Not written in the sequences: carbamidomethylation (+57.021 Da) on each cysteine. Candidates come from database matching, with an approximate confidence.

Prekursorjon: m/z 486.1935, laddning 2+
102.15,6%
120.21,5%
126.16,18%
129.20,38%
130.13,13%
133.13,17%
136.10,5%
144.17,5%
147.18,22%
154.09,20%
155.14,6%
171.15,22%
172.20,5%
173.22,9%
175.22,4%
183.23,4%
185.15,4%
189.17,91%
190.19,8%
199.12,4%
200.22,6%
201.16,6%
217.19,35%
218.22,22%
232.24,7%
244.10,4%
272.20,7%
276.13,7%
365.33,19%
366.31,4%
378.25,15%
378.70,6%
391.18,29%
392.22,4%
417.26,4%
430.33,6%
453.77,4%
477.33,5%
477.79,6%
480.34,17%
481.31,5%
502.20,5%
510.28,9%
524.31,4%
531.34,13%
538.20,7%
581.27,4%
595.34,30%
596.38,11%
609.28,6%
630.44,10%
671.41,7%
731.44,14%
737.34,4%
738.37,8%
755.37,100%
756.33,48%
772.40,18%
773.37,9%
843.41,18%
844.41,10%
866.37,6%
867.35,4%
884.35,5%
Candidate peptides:
1. SECDDFAK | very strong, 99%
Modified residues: only the fixed ones
Formula: C39H58N10O17S
Error: +2.3 ppm
Bonds covered: 7 of 7
Measured neutral mass: 970.372 Da
Order not fixed by the main ion series: none
Ion assignments: 120.21 imm F; 129.20 y1-H2O; 147.18 y1; 189.17 a2; 199.12 b2-H2O; 200.22 y2-H2O; 217.19 b2; 218.22 y2; 365.33 y3; 366.31 y3 13C; 378.25 y6(2+); 477.33 precursor-H2O(2+); 480.34 y4; 481.31 y4 13C; 595.34 y5; 596.38 y5 13C; 737.34 y6-H2O; 738.37 y6-NH3; 755.37 y6; 756.33 y6 13C; 866.37 y7-H2O; 884.35 y7

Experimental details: This one is from Nitrosopumilus maritimus SCM1. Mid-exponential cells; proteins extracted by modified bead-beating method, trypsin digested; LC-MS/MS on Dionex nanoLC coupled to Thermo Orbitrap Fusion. Conditions of this sample: strain: SCM1; material: whole cells; medium: trace metal clean medium with 1 mM ammonia. Enzyme used for proteolysis: trypsin. Tandem mass spectra were obtained on Orbitrap Fusion. Fragment m/z values are accurate only to about 0.5.